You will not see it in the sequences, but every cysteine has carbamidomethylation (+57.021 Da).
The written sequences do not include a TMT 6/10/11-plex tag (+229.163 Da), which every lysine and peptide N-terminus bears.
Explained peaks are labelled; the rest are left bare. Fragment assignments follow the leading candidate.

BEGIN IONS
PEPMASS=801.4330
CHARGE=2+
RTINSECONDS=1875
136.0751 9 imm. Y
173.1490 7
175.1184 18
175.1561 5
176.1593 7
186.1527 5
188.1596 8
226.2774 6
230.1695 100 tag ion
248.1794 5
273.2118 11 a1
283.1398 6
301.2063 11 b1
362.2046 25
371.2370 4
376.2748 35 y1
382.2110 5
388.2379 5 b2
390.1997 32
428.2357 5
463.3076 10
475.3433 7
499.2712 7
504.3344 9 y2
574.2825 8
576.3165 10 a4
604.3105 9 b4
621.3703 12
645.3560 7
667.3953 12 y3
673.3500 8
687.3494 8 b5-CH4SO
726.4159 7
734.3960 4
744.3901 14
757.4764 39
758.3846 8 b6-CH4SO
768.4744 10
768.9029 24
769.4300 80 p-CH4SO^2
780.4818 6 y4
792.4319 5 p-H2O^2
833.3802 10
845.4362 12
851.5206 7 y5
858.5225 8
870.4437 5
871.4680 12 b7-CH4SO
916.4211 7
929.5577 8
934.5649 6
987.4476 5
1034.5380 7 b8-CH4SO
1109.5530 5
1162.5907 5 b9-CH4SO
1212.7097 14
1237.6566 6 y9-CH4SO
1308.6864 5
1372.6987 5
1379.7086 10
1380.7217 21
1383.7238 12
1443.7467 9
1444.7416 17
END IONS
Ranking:
1. ASSEM(ox)ALYQK 0.90
Modifications: oxidation on M5
Mass error: -1.4 ppm
Bonds covered: 8 of 9
Observed mass: 1600.851 Da

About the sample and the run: Sample origin: Homo sapiens. The sample: strain: SaOS-2; material: osteosarcoma cells; tmt mix: MST4 overexpression and empty vector control, three replicates each. The sample was digested using trypsin. The spectra come from Orbitrap Fusion, and fragmentation was by HCD.